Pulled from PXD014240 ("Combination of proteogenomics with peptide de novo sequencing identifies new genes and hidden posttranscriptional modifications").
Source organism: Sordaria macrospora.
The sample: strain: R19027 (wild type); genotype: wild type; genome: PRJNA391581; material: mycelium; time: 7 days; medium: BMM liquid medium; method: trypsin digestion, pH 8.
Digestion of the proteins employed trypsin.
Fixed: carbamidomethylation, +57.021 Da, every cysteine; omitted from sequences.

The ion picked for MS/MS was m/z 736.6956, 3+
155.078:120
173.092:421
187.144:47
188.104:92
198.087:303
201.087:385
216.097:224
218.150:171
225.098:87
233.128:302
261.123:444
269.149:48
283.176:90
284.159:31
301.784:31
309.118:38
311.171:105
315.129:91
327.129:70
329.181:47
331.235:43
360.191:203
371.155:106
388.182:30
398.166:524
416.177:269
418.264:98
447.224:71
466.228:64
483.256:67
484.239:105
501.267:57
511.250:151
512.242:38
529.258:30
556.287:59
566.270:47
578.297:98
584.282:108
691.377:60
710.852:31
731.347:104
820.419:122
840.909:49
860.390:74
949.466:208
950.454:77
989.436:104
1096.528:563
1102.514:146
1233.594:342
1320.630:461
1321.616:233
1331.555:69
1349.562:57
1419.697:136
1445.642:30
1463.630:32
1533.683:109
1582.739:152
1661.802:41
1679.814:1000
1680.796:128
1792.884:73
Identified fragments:
- 218.15: y2 +AK
- 331.24: y3 +L
- 418.26: y4 +S
- 578.30: y5 +C
- 691.38: y6 +L
- 820.42: y7 +E
- 949.47: y8 +E
- 1096.53: y9 +F
- 1233.59: y10 +H
- 1320.63: y11 +S
- 1419.70: y12 +V
- 1582.74: y13 +Y
- 1679.81: y14 +P
- 1792.88: y15 +I
- 201.09: b2 +AE
- 315.13: b3 +N
- 416.18: b4 +T
- 529.26: b5 +I
- 466.23: y8-H2O++
- 1661.80: y14-H2O
- 398.17: b4-H2O
- 511.25: b5-H2O
- 512.24: b5-NH3
- 173.09: a2
- 388.18: a4
- 501.27: a5
- 188.10: NT-CO internal
- 198.09: NT-H2O internal
- 216.10: NT internal
- 225.10: SH internal
- 233.13: PY-CO internal
- 261.12: PY internal
- 311.17: NTI-H2O internal
- 329.18: NTI internal
- 360.19: PYV internal
- 447.22: PYVS internal
- 584.28: PYVSH internal
- 731.35: PYVSHF internal
Leading candidate: AENTIPYVSHFEELCSLAK 99%
PTMs: only the fixed ones
Molecular formula: C98H150N24O32S
Precursor error: +3.7 ppm
Explained intensity: 79%
From protein: Pyruvate kinase (SMACR_04927, A0A8S8ZME6)